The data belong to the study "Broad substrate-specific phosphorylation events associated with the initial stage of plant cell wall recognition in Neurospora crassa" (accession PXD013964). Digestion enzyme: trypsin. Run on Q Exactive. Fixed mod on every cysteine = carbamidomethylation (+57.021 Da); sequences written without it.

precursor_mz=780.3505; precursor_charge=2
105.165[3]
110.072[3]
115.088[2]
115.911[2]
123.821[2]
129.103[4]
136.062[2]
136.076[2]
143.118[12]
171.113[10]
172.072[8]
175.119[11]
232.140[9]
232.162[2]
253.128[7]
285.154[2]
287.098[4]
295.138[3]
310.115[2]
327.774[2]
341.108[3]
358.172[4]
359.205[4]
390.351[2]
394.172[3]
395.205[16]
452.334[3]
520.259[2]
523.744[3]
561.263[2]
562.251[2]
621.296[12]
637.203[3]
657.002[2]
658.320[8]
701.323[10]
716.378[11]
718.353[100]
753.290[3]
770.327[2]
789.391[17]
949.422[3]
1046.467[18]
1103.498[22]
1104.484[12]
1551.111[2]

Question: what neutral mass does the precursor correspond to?
The value is 1558.686 Da, the product of (m/z − 1.00728) and 2.

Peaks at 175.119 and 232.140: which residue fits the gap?
The match is glycine (G): gap 57.021, residue mass 57.021.

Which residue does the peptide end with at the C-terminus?
Arginine, R.

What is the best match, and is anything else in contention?
- VANGDGPCAPPEYGR (very high, 99%)

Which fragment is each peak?
175.119	y1
232.140	y2
395.205	y3
621.296	y5
718.353	y6
789.391	y7
949.422	y8
1046.467	y9
523.744	y9++
1103.498	y10
171.113	b2
285.154	b3
701.323	y6-NH3
753.290	b8-H2O
143.118	a2
172.072	int. NG
287.098	int. NGD
136.076	immonium Y

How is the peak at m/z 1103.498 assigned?
Ion: y10. m/z: 1103.498. Corresponds to the last 10 residues (GPCAPPEYGR), charge 1+.

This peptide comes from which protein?
Protein phosphatase 2C homolog 2 (NCU04600, V5ILA6), residues 312 to 326.

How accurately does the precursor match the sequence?
+1.9 ppm, based on a calculated m/z of 780.3490.